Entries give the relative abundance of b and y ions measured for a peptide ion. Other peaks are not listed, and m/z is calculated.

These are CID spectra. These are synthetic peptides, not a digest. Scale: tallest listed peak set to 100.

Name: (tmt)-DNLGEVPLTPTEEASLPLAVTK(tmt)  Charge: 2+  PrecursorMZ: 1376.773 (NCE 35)
[459.240,4] (b2)
[477.323,7] (y2)
[572.324,6] (b3)
[576.392,4] (y3)
[629.346,10] (b4)
[647.429,5] (y4)
[758.388,57] (b5)
[760.513,2] (y5)
[857.457,100] (b6)
[954.509,4] (b7)
[970.650,6] (y7)
[1057.682,6] (y8)
[1067.593,12] (b8)
[1128.719,6] (y9)
[1168.641,17] (b9)
[1257.762,5] (y10)
[1495.784,4] (b12)
[1584.905,37] (y13)
[1624.827,3] (b13)
[1685.952,11] (y14)
[1695.864,4] (b14)
[1782.896,2] (b15)
[1799.036,2] (y15)
[1895.980,64] (b16)
[1995.157,7] (y17)

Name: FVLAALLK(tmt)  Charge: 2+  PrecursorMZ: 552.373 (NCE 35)
[247.144,4] (b2)
[360.228,5] (b3)
[376.276,100] (y1)
[429.305,12] (y6 2+)
[431.265,7] (b4)
[478.839,10] (y7 2+)
[489.360,74] (y2)
[502.302,26] (b5)
[602.444,28] (y3)
[615.386,56] (b6)
[673.481,14] (y4)
[728.471,72] (b7)
[744.518,6] (y5)
[857.602,5] (y6)

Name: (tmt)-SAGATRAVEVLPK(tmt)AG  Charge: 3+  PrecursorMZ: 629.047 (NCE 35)
[301.197,3] (y4 2+)
[317.202,5] (b1)
[357.739,1] (y5 2+)
[387.227,15] (b6 2+)
[388.239,6] (b2)
[422.746,5] (b7 2+)
[445.261,8] (b3)
[472.280,7] (b8 2+)
[504.334,5] (y3)
[516.298,9] (b4)
[536.801,76] (b9 2+)
[586.335,35] (b10 2+)
[601.387,100] (y4)
[617.346,14] (b5)
[634.898,2] (y10 2+)
[642.877,35] (b11 2+)
[685.422,3] (y11 2+)
[691.404,6] (b12 2+)
[714.471,26] (y5)
[720.940,3] (y12 2+)
[749.451,14] (y13 2+)
[773.447,1] (b6)
[784.970,25] (y14 2+)
[813.540,26] (y6)
[844.484,3] (b7)
[870.033,1] (b13 2+)
[942.582,8] (y7)
[943.552,6] (b8)
[1041.651,5] (y8)
[1072.595,5] (b9)
[1112.688,7] (y9)
[1171.663,5] (b10)
[1268.789,1] (y10)

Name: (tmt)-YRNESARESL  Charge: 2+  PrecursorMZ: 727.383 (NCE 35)
[393.234,4] (b1)
[475.748,2] (b6 2+)
[504.278,2] (y4)
[531.270,5] (y9 2+)
[549.335,9] (b2)
[553.799,27] (b7 2+)
[575.315,4] (y5)
[618.320,18] (b8 2+)
[662.347,100] (y6)
[663.378,14] (b3)
[791.389,5] (y7)
[792.420,23] (b4)
[905.432,11] (y8)
[950.489,4] (b6)

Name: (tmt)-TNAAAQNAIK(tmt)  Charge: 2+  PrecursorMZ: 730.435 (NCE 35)
[331.218,15] (b1)
[376.276,100] (y1)
[437.271,1] (y6 2+)
[445.261,21] (b2)
[472.790,4] (y7 2+)
[489.360,31] (y2)
[508.309,4] (y8 2+)
[516.298,29] (b3)
[560.397,25] (y3)
[565.330,3] (y9 2+)
[587.335,44] (b4)
[658.372,48] (b5)
[674.440,44] (y4)
[786.431,33] (b6)
[802.498,23] (y5)
[873.536,37] (y6)
[900.474,25] (b7)
[944.573,35] (y7)
[971.511,44] (b8)
[1015.610,19] (y8)
[1084.595,60] (b9)
[1129.653,23] (y9)

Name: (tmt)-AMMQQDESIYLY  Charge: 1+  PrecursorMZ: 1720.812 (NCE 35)
[563.288,4] (b3)
[691.347,8] (b4)
[819.405,11] (b5)
[934.432,52] (b6)
[1063.475,31] (b7)
[1150.507,50] (b8)
[1263.591,67] (b9)
[1426.654,100] (b10)
[1539.739,99] (b11)

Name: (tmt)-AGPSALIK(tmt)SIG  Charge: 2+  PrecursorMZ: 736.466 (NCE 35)
[301.207,14] (b1)
[358.229,10] (b2)
[455.282,1] (b3)
[542.314,8] (b4)
[557.855,1] (y9 2+)
[586.366,55] (y10 2+)
[598.892,40] (b8 2+)
[613.351,15] (b5)
[633.413,35] (y4)
[642.408,100] (b9 2+)
[698.950,60] (b10 2+)
[726.435,9] (b6)
[746.497,11] (y5)
[839.519,15] (b7)
[859.581,12] (y6)
[930.619,7] (y7)
[1017.651,3] (y8)
[1114.703,13] (y9)
[1171.725,22] (y10)

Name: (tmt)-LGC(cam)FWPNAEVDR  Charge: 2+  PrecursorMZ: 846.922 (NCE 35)
[290.146,2] (y2)
[343.254,17] (b1)
[389.214,15] (y3)
[400.276,11] (b2)
[518.257,4] (y4)
[560.306,30] (b3)
[589.294,9] (y5)
[675.798,3] (y11 2+)
[703.337,6] (y6)
[707.375,52] (b4)
[800.390,93] (y7)
[893.454,100] (b5)
[986.469,41] (y8)
[990.507,2] (b6)
[1104.550,15] (b7)
[1133.537,24] (y9)
[1175.587,13] (b8)
[1293.568,13] (y10)
[1304.630,32] (b9)
[1350.590,51] (y11)
[1403.698,7] (b10)
[1518.725,64] (b11)